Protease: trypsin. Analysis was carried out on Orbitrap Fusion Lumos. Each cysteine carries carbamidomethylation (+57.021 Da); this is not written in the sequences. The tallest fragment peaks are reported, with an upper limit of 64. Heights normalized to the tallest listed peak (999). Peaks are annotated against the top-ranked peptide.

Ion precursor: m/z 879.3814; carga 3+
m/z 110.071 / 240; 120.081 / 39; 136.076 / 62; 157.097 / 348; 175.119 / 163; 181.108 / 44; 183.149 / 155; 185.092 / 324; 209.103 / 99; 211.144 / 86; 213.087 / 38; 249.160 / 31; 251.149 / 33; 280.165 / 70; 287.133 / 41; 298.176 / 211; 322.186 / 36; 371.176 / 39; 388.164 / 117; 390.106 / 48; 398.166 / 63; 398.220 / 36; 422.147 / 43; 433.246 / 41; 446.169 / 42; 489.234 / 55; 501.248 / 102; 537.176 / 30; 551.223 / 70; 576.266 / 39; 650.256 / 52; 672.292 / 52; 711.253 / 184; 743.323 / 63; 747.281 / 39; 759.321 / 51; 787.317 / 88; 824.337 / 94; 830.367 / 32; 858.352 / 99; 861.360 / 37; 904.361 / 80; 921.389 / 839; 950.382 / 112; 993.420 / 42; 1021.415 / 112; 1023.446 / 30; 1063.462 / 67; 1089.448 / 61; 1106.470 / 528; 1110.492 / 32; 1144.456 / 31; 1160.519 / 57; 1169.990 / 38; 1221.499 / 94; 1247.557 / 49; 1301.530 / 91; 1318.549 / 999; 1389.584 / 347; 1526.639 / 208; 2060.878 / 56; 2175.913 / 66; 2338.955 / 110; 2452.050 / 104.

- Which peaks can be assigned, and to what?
  175.119 y1 +R, 551.223 y4 +TCD, 711.253 y5 +C, 824.337 y6 +L, 921.389 y7 +P, 1106.470 y9 +GQ, 1221.499 y10 +D, 1318.549 y11 +P, 1389.584 y12 +A, 1526.639 y13 +H, 2060.878 y17, 2175.913 y18 +D, 2338.955 y19 +Y, 1169.990 y19++, 2452.050 y20 +L, 185.092 b2 +SP, 298.176 b3 +L, 576.266 b5 +YD, 1110.492 b9, 1247.557 b10 +H, 904.361 y7-NH3, 1089.448 y9-NH3, 1301.530 y11-NH3, 280.165 b3-H2O, 672.292 b6-H2O, 157.097 a2, 181.108 internal HA-CO, 183.149 internal PL-CO, 209.103 internal HA, 211.144 internal PL, 213.087 internal PD, 251.149 internal LH, 322.186 internal LHA, 371.176 internal PLC, 390.106 internal DNC, 398.166 internal PDGQ, 398.220 internal FLH, 422.147 internal NCF, 489.234 internal PLYD, 537.176 internal DNCF, 747.281 internal PLCTCD, 110.071 immonium H, 120.081 immonium F, 136.076 immonium Y

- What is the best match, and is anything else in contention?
  SPLYDNCFLHAPDGQPLCTCDR [very high]

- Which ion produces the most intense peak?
  The peak at m/z 1318.549 is assigned to y11, which represents the last 11 residues (PDGQPLCTCDR), charge 1+.

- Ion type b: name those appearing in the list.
  b2, b3, b5, b9 and b10.

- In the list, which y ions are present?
  y1, y4, y5, y6, y7, y9, y10, y11, y12, y13, y17, y18, y19 and y20.